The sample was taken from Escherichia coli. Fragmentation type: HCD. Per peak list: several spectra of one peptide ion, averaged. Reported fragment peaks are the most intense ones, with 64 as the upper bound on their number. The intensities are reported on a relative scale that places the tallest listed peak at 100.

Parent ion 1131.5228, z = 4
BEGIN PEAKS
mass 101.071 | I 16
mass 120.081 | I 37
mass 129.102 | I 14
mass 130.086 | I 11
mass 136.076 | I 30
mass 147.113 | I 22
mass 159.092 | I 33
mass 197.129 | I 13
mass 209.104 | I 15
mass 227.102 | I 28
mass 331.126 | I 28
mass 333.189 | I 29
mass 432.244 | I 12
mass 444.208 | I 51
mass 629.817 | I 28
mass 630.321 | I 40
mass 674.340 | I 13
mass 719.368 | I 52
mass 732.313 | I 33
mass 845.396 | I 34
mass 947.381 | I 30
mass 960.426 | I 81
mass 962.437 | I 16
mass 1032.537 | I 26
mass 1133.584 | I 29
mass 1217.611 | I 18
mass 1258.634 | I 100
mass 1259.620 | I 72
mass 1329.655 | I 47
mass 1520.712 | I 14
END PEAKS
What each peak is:
- 147.113: y1
- 333.189: y2
- 719.368: y6
- 1032.537: y9
- 1258.634: y11
- 629.817: y11^2
- 1329.655: y12
- 732.313: b6
- 845.396: b7
- 960.426: b8
- 129.102: y1-18
- 130.086: y1-17
- 227.102: int(PE)
- 101.071: imm. Q
- 136.076: imm. Y
- 159.092: imm. W
- 630.321: y11^2 M+1
- 1259.620: y11 M+1
Likeliest peptide: WGC[+57.0215]SQILDPDSPYIALSC[+57.0215]AGGN[+0.9840]WITAETEAPEEAISDLAWK (confidence 60%)